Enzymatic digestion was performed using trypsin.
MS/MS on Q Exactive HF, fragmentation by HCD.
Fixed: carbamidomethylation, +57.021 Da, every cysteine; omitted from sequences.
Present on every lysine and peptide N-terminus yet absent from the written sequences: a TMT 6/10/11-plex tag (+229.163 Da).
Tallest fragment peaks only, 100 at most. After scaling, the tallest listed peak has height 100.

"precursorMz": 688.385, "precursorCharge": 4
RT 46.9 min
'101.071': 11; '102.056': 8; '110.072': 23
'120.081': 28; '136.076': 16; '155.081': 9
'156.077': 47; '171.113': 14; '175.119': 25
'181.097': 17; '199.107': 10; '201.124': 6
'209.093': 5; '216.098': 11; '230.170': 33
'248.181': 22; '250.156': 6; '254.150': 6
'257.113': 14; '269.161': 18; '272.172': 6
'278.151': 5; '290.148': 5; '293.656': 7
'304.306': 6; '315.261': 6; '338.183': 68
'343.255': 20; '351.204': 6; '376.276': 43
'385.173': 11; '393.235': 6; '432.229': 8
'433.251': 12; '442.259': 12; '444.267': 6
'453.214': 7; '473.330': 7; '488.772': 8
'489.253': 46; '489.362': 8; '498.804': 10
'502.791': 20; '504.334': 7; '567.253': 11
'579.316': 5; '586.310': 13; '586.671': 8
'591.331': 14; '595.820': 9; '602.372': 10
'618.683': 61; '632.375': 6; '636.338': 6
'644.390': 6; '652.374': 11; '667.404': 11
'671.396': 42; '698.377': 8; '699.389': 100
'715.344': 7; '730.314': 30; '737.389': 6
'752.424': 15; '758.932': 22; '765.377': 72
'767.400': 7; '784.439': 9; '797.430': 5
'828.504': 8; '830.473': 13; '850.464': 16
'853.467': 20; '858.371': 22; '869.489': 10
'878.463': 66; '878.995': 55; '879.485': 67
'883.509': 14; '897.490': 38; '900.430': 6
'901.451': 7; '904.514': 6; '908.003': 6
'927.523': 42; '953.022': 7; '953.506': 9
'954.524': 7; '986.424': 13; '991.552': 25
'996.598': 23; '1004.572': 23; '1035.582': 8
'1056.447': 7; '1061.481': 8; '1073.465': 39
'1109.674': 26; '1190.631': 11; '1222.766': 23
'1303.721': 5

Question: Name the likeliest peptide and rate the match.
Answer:
1. DSGPLPTPPGVSLLGEPPKDYR - firm, 99%

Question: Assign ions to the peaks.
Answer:
- y1+ +R, 175.119
- y2+ +Y, 338.183
- y3+ +D, 453.214
- y6+ +PPK, 1004.572
- y6++, 502.791
- y8+ +GE, 1190.631
- y8++, 595.820
- y9+ +L, 1303.721
- y11++ +SL, 752.424
- y13++ +GV, 830.473
- y14++ +P, 878.995
- y15++ +P, 927.523
- y15+++, 618.683
- b2+ +DS, 432.229
- b3+ +G, 489.253
- b4+ +P, 586.310
- b5+ +L, 699.389
- b7+ +PT, 897.490
- b7-H2O+, 879.485
- a5+, 671.396
- a7+, 869.489
- int. PGV, 254.150
- int. PPGV, 351.204
- Imm-E, 102.056
- Imm-Y, 136.076
- whole tag, 230.170
Another precursor seems to contribute: YWGEIISQQYNYDR, 3+, precursor 688.67. Ions: y2+ 290.148, y4+ 567.253, b2+ 579.316, b3+ 636.338, y5+ 730.314, b4+ 765.377, y6+ 858.371, b5+ 878.463, b6+ 991.552, y8+ 1073.465